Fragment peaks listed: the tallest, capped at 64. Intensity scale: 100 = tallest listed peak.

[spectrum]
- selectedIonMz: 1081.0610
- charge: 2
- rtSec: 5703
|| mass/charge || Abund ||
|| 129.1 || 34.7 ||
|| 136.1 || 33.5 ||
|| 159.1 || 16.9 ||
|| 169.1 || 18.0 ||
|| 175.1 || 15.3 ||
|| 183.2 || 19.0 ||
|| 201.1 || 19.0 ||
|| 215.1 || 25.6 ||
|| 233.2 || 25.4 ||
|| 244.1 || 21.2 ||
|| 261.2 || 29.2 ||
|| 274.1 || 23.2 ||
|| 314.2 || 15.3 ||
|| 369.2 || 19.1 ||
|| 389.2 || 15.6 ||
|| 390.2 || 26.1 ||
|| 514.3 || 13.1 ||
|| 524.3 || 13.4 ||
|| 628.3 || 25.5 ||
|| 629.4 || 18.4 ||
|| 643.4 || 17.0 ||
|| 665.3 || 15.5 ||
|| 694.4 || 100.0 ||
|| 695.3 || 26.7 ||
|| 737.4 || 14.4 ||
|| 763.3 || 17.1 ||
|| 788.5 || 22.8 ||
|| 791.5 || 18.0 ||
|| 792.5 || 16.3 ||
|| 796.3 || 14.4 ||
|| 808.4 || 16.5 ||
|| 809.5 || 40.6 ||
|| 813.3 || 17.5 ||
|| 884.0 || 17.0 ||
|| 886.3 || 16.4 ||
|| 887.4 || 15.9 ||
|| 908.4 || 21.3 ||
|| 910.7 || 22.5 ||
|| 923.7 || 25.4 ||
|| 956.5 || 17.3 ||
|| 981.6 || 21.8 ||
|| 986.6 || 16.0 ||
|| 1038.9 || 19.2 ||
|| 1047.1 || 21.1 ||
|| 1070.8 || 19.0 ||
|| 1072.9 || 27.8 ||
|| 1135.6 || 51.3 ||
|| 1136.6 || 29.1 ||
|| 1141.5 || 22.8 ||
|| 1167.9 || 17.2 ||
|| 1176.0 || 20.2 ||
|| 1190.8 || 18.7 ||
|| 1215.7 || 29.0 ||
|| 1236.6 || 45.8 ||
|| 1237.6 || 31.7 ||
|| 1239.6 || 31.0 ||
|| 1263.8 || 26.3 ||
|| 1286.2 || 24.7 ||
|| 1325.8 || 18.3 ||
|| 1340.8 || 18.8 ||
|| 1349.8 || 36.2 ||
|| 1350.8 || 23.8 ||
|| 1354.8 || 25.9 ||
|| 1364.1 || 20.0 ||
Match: FLEFQFLTGGLVDPEVHGR
Confidence in the match: very high, 99%
Modified residues: none
Formula: C101H149N25O28
Backbone bonds with an ion: 10 of 18
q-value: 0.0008
Protein: Desmoplakin (Dsp, E9Q557)
Organism: Mus musculus
Observed mass: 2160.107 Da
Peak annotations: {"y1": 175.1, "y3": 369.2, "y6": 694.4, "y7": 809.5, "y11": 1135.6, "y12": 1236.6, "y13": 1349.8, "b2": 261.2, "b3": 390.2, "b5": 665.3, "y2-NH3": 215.1, "a2": 233.2, "y8 or b7-NH3": 908.4, "y6 isotope": 695.3, "y11 isotope": 1136.6, "y12 isotope": 1237.6, "y13 isotope": 1350.8}

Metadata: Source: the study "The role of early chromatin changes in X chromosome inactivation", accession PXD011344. Taxonomy: Mus musculus. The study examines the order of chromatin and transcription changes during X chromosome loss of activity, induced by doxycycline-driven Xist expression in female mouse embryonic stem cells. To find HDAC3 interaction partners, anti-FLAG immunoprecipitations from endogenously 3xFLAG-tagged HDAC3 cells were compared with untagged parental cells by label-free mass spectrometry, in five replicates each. The digestion used trypsin. Fragment spectra were generated by HCD and measured on Orbitrap Fusion. Fragment masses are of low resolution, good to about 0.5 m/z.